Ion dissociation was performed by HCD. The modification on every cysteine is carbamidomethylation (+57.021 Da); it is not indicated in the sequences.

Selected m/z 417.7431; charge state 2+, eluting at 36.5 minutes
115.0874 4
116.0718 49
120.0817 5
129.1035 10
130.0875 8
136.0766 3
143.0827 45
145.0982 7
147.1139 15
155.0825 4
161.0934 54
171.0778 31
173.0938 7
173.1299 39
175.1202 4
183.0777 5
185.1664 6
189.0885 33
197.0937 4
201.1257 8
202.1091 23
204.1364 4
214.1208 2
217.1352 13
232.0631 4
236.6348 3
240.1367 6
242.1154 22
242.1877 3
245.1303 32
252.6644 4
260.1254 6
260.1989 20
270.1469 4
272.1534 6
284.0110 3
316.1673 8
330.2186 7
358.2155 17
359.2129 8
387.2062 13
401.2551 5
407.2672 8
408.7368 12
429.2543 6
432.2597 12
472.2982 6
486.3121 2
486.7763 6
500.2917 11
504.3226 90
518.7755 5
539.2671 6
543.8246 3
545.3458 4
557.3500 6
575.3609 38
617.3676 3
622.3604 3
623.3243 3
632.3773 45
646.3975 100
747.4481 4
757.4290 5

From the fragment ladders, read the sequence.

The precursor is at m/z 417.7431, its charge is 2+, and its neutral mass is 833.472 Da.

Here is the y series, read from the C-terminus and starting from water plus a proton (19.018):
y1 147.1139: +128.0961 = K
y2 260.1989: +113.0850 = L/I
y3 407.2672: +147.0683 = F
y4 504.3226: +97.0554 = P
y5 575.3609: +71.0383 = A
y6 646.3975: +71.0366 = A
y7 747.4481: +101.0506 = T
Between the last y ion and the whole peptide (MH+): 87.03 = S

b ladder, starting at 1.007 for a proton, read from the N-terminus:
b2 189.0885: +188.0812 = a gap (could be G + M, or S + T, in either order)
b3 260.1254: +71.0369 = A

The peptide assignment is STAAPFIK, for which the calculated mass is 833.465 Da. These steps cannot tell L from I.

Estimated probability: 99%
Marked peaks:
115.0874: internal-AA-28
120.0817: imm F
129.1035: y1-18
130.0875: y1-17
143.0827: internal-AA
145.0982: internal-TA-28
147.1139: y1
155.0825: internal-TA-18
161.0934: a2
171.0778: b2-18
173.0938: internal-TA
189.0885: b2
217.1352: internal-PF-28
240.1367: internal-AAP
242.1154: b3-18
242.1877: y2-18
245.1303: internal-PF
252.6644: y4^2+
260.1254: b3
260.1989: y2
316.1673: internal-APF
358.2155: internal-PFI
387.2062: internal-AAPF
407.2672: y3
408.7368: p-18^2+
429.2543: internal-APFI
486.3121: y4-18
504.3226: y4
575.3609: y5
646.3975: y6
747.4481: y7